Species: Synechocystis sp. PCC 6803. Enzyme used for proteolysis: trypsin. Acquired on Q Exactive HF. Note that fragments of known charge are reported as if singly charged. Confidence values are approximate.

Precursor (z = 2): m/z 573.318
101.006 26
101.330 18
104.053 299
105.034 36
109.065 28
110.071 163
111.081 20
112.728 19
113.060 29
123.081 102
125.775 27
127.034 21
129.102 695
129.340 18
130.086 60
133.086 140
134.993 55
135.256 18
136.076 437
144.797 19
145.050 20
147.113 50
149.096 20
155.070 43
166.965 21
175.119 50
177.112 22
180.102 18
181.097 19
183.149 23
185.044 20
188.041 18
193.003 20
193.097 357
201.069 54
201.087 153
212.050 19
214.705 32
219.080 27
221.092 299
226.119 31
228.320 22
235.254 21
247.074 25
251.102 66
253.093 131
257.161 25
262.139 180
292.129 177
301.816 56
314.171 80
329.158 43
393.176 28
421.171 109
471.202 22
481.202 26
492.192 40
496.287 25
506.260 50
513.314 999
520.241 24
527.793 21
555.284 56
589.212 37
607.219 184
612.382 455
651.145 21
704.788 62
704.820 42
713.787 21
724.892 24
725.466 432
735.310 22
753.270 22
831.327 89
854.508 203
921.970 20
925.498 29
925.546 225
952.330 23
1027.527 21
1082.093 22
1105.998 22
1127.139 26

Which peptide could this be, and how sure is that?
GYAEIVPIAGR (prob. 99%)

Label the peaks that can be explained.
136.08 -> Y immonium | 175.12 -> y1 | 193.10 -> a2 | 201.09 -> internal AE | 221.09 -> b2 | 257.16 -> y5^2 | 292.13 -> b3 | 314.17 -> internal AEI | 393.18 -> a4 | 421.17 -> b4 | 496.29 -> y5-17 | 513.31 -> y5 | 612.38 -> y6 | 725.47 -> y7 | 854.51 -> y8 | 925.55 -> y9

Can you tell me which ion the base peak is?
That peak, m/z 513.314, is y5: the last 5 residues (PIAGR), charge 1+.

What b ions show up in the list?
b2, b3 and b4.

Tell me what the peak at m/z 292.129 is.
The annotation at m/z 292.129 is b3, which stands for the first 3 residues (GYA), charge 1+.